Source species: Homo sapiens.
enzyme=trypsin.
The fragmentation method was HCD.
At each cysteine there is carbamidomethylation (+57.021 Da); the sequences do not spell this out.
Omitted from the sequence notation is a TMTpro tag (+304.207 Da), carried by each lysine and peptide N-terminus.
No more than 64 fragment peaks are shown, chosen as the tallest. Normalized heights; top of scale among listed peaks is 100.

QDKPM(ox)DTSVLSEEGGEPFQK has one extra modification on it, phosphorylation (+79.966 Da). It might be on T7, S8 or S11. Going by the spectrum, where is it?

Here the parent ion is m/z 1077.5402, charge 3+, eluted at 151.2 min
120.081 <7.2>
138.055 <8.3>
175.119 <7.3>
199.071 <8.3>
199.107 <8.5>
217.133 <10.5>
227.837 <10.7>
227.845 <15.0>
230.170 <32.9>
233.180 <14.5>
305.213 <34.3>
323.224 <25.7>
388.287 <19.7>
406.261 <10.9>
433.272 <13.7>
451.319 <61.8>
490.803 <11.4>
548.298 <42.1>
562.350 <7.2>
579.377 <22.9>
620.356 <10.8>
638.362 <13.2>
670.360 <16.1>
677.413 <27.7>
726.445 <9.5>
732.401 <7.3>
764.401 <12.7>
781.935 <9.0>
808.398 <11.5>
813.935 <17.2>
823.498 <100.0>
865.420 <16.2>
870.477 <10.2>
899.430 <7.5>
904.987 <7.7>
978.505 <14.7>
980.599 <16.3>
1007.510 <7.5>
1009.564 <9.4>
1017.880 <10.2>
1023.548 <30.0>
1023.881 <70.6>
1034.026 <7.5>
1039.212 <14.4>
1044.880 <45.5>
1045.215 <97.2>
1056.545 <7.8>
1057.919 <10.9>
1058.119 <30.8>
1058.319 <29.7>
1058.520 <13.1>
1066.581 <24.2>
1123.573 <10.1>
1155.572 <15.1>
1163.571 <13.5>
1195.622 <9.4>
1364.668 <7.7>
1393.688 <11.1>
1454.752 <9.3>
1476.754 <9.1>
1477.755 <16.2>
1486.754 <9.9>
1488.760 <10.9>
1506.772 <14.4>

S11, not S8, is consistent with b8²⁺ at 764.401, b9²⁺ at 813.935 and b10²⁺ at 870.477. The site that agrees with b8²⁺ at 764.401, b9²⁺ at 813.935 and b10²⁺ at 870.477 is S11 and not T7. The modification is on S11: QDKPM(ox)DTSVLS(ph)EEGGEPFQK.

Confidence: secure
Fragment assignments: 120.081 F immonium; 305.213 intact tag; 433.272 b1; 451.319 y1; 490.803 b3²⁺; 548.298 b2; 562.350 y2-NH3; 579.377 y2; 670.360 b6²⁺; 726.445 y3; 764.401 b8²⁺; 813.935 b9²⁺; 823.498 y4; 870.477 b10²⁺; 904.987 b11-H3PO4²⁺; 980.599 b3; 1009.564 y6; 1034.026 b13-H3PO4²⁺; 1044.880 parent-H3PO4³⁺; 1045.215 parent-H3PO4³⁺ M+1; 1066.581 y7; 1155.572 b16-H3PO4²⁺; 1195.622 y8; 1393.688 y10-H3PO4; 1506.772 y11-H3PO4